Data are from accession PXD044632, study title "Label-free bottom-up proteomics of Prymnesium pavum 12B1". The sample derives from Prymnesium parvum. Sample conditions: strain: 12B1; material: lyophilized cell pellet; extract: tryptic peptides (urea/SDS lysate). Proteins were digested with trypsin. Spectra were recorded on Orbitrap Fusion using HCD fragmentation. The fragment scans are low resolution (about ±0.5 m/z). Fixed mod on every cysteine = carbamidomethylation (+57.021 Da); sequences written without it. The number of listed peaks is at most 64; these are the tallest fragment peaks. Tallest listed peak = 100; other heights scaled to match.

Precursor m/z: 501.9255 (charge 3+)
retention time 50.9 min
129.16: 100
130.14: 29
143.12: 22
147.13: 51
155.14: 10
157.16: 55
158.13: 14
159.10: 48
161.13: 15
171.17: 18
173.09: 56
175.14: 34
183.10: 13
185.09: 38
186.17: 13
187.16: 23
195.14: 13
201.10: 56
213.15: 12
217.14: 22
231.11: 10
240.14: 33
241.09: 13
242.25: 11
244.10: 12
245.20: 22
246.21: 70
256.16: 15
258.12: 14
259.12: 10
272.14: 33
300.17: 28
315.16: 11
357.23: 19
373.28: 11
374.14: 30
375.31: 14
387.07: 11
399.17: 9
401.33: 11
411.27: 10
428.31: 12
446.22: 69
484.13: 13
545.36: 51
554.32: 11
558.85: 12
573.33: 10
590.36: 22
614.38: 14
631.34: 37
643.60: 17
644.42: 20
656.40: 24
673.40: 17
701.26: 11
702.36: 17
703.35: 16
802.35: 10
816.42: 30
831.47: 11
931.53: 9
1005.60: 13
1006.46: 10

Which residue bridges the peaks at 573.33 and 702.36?
The separation is 129.03, consistent with glutamate (E) at residue mass 129.04.

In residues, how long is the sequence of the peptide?
It contains 13 residues.

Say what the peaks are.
{"129.16": "y1-H2O", "147.13": "y1", "173.09": "a2", "183.10": "b2-H2O", "201.10": "b2", "246.21": "y2", "357.23": "y3-H2O", "446.22": "y4", "545.36": "y5", "573.33": "b5", "656.40": "y6-NH3", "673.40": "y6", "702.36": "b6", "802.35": "y7", "831.47": "b7", "931.53": "y8"}

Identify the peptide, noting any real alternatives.
AEKPFEEQVAEVK
Estimated confidence: high

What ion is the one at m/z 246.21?
The peak at m/z 246.21 is the ion y2, which here means the last 2 residues (VK), charge 1+.

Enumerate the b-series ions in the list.
b2, b5, b6 and b7.

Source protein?
Acetyl-CoA carboxylase (AB1Y20_014521, A0AB34IBJ9), residues 1060 to 1072.

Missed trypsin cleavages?
Count: 0.